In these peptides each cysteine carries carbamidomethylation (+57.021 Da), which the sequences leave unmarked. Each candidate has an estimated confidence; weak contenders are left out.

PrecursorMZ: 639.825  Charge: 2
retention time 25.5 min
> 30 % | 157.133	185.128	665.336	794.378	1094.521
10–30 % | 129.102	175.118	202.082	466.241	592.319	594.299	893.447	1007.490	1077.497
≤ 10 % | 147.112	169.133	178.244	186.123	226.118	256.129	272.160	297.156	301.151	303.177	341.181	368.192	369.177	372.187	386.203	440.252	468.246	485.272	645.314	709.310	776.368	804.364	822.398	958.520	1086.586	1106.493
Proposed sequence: ALSNVEAQYQR
Posterior probability: 99%
Mods: none | Calculated monoisotopic mass: 1277.6364 Da | Share of listed intensity explained: 78% | Bond coverage: 9 of 10 | Stretches of unproven order: A1-L2
Marked peaks: a2 = 157.133 | y1 = 175.118 | b2 = 185.128 | internal SN = 202.082 | b3 = 272.160 | internal SNV = 301.151 | y2 = 303.177 | b4-H2O = 368.192 | b4-NH3 = 369.177 | b4 = 386.203 | y3 = 466.241 | b5-NH3 = 468.246 | b5 = 485.272 | y4 = 594.299 | y5 = 665.336 | y6-H2O = 776.368 | y6 = 794.378 | y7 = 893.447 | y8 = 1007.490 | y9-NH3 = 1077.497 | y9 = 1094.521

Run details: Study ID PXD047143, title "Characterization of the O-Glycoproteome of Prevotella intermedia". Species of origin: Prevotella intermedia ATCC 25611 = DSM 20706. The sample: strain: ATCC 25611. Digestion protease: trypsin. Note that the instrument was Orbitrap Fusion Lumos.